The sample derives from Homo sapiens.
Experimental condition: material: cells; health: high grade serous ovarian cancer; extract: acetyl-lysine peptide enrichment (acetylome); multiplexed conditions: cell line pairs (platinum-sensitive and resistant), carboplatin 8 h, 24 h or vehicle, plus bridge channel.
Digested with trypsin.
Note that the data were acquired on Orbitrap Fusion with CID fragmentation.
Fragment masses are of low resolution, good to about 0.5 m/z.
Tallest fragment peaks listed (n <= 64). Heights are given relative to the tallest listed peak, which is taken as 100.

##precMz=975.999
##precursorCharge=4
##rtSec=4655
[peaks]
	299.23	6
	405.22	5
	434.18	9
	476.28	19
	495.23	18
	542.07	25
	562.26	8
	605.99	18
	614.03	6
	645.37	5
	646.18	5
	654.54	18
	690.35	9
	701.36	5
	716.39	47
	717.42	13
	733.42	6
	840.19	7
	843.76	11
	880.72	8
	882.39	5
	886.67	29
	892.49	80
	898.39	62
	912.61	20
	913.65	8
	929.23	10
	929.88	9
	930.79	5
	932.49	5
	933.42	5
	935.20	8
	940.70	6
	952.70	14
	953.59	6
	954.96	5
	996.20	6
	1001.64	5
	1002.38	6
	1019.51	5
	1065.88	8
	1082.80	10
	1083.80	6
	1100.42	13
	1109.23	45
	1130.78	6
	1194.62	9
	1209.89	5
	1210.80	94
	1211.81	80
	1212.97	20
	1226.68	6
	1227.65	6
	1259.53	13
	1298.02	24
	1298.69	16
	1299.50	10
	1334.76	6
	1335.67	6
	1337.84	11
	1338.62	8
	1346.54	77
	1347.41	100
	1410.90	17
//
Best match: (tmt)-ISQSAPVK(ac)QPPPLAPQSPQGGVMGGSNSNQQQQMR
Assignment confidence: 99%
Competing matches: none
Molecular formula: C161[13C]4H271N50[15N]O54S2
Calculated mass: 3899.9573 Da
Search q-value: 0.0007
Protein: Transcriptional coactivator YAP1 (YAP1, P46937)
Species: Homo sapiens
Stretches of unproven order: I1-S4, P6-V7, P11-A14, P18-Q19, G20-V22, G24-N27, N29-Q30, Q33-R35
Assignments: 434.18 [y3]; 542.07 [b8²⁺]; 562.26 [y4]; 605.99 [b9²⁺]; 645.37 [b4]; 654.54 [b10²⁺]; 690.35 [y5]; 716.39 [b5]; 717.42 [b5 isotope]; 733.42 [y13²⁺]; 840.19 [y16²⁺]; 843.76 [b14²⁺]; 892.49 [b15²⁺]; 912.61 [b7]; 913.65 [b7 isotope]; 932.49 [y7]; 952.70 [y18²⁺]; 996.20 [y19²⁺]; 1001.64 [y8-H2O]; 1019.51 [y8]; 1082.80 [b8]; 1083.80 [b8 isotope]; 1209.89 [b22-H2O²⁺]; 1210.80 [b9]; 1211.81 [b9 isotope]; 1259.53 [y11-H2O]; 1298.02 [y25²⁺]; 1334.76 [y12]; 1346.54 [y26²⁺]